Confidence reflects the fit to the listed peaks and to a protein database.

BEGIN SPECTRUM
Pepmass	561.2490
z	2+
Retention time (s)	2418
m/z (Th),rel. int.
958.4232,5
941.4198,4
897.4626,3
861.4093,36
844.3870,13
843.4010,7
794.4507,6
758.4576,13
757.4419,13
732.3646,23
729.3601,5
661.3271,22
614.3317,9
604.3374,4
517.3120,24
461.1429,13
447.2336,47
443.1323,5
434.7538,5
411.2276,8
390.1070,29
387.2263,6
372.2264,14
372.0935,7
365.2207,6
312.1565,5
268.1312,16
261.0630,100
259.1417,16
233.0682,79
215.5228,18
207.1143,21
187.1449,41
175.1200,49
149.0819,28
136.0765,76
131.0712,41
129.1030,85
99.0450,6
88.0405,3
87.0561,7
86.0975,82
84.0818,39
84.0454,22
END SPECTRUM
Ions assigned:
y1 +R 175.1200
y4 +LYY 614.3317
y5 +D 729.3601
y6 +D 844.3870
y7 +N 958.4232
L/I immonium 86.0975
N immonium 87.0561
D immonium 88.0405
Y immonium 136.0765
Peptide: YNDDLYYR
Reliability: 0.99
PTMs: none
Molecular formula: C51H68N12O17
Monoisotopic mass: 1120.4825 Da
Mass error: +0.8 ppm
Matched intensity: 23%
Bonds covered: 5 of 7
Source protein: DNA methyltransferase 1-associated protein 1, putative (PF3D7_0628600, C6KTC1)
Location: 113-120
Stretches of unproven order: L5-Y7

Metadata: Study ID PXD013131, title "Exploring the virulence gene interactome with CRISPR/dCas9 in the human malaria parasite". The sample material stems from Plasmodium falciparum 3D7. Proteolytic enzyme: trypsin. Fragmentation was carried out by HCD, with Q Exactive HF-X as the instrument.